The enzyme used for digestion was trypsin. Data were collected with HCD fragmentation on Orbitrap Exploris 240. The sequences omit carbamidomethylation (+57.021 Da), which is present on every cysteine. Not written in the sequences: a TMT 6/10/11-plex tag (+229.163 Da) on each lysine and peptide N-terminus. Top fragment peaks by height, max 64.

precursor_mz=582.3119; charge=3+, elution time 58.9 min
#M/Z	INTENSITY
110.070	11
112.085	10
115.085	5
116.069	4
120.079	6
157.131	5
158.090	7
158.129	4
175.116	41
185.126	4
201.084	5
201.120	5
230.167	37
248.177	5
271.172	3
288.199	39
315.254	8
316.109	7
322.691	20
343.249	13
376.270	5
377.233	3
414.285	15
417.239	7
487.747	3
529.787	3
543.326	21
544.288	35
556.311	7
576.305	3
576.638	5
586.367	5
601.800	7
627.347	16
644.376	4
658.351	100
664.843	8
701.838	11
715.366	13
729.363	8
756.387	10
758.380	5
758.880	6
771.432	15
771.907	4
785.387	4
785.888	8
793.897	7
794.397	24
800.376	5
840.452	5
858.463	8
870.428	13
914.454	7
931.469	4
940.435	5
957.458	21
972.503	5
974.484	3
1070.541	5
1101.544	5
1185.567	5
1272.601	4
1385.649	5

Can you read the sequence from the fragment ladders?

The neutral mass of the precursor (m/z 582.3119, 3+) is 1743.914 Da.

The y series goes from the C-terminus, and its starting value is water plus a proton (19.018):
y1 175.116: +156.098 = R
y2 288.199: +113.083 = L/I
y3 417.239: +129.040 = E
y5 644.376: +227.137 = a gap (could be A + R, or L/I + N, or Q + V, in either order)
y? 974.484: +330.108 = an unread stretch
How far from the last y ion to MH+? 770.44 = an unread stretch

Reading from the N-terminal end, the b series starts at a proton (1.007):
b1 343.249: +342.242 = L/I with the terminal +229.16
b2 414.285: +71.036 = A
b3 543.326: +129.041 = E
b4 658.351: +115.025 = D
b5 771.432: +113.081 = L/I
b6 858.463: +87.031 = S
b7 972.503: +114.040 = N
b8 1101.544: +129.041 = E

Putting the steps together: LAEDLSNE[227.137 Da]ELR. This is not a full sequence. Any L could be I.

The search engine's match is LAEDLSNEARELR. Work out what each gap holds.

The gap of 227.137 is AR, calculated 227.138.
Whole peptide: calculated 1743.932 Da, measured 1743.914.

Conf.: 0.99
Peak labels: y1 at 175.116, y2 at 288.199, y3 at 417.239, y5 at 644.376, y5++ at 322.691, y8 at 974.484, y8++ at 487.747, y9++ at 544.288, y10++ at 601.800, y12++ at 701.838, b1 at 343.249, b2 at 414.285, b3 at 543.326, b4 at 658.351, b5 at 771.432, b6 at 858.463, b7 at 972.503, b8 at 1101.544, b10++ at 664.843, b11++ at 729.363, y1-NH3 at 158.090, y2-NH3 at 271.172, y4-NH3 at 556.311, y5-NH3 at 627.347, y6-NH3 at 756.387, y7-NH3 at 870.428, y8-NH3 at 957.458, y9-NH3 at 1070.541, y10-NH3 at 1185.567, y12-NH3 at 1385.649, b6-H2O at 840.452, a1 at 315.254, parent-H2O+++ at 576.305, parent-NH3+++ at 576.638, AE internal at 201.084, LS internal at 201.120, AED internal at 316.109, imm. R-NH3 at 112.085, intact tag at 230.167